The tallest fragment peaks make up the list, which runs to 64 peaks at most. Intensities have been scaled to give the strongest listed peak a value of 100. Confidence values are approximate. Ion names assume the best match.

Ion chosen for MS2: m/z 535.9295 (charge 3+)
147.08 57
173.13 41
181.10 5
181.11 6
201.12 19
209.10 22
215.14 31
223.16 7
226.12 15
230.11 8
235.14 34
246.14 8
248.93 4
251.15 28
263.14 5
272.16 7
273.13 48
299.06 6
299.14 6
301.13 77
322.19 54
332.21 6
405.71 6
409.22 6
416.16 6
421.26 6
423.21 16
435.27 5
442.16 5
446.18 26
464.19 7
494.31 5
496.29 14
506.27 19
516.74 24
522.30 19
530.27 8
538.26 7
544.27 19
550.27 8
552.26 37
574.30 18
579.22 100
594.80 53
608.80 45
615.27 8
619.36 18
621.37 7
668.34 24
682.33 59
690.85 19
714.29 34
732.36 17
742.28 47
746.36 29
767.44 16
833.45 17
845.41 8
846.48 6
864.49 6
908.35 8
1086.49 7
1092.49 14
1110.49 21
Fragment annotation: y1+ = 147.08, y2+ = 246.14, y4+ = 496.29, y7+ = 767.44, y8+ = 864.49, b2+ = 301.13, b3+ = 464.19, b4+ = 579.22, b5+ = 742.28, b9+ = 1110.49, y8-H2O+ = 846.48, b3-H2O+ = 446.18, b7-H2O+ = 908.35, b9-H2O+ = 1092.49, b10-H2O++ = 615.27, a2+ = 273.13, a5+ = 714.29, int SIA = 272.16, int IAH = 322.19, int AHLV = 421.26, int IAHL = 435.27, int YYD = 442.16, int PSIAH = 506.27, int PSIAHL = 619.36
Best match: HYYDYPSIAHLVQ, probability 0.99
Mods: none
Chemical formula: C76H104N18O21
Calculated mass: 1604.7623 Da
Precursor mass error: +2.7 ppm
Matched intensity: 46%
Cleavages seen: 8 of 12
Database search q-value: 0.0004
Protein match: Integrin beta-1 (Itgb1, P09055)
Taxon: Mus musculus
Observed mass: 1604.767 Da
Residues whose order the peaks leave open: H1-Y2, S7-A9, H10-L11

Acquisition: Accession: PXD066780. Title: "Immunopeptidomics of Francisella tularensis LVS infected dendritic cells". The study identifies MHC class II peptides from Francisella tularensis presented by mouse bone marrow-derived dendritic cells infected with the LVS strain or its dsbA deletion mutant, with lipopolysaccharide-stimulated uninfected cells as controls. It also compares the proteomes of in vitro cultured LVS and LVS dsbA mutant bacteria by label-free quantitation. These peptides were analyzed without prior protease digestion. Analysis was carried out on Q Exactive.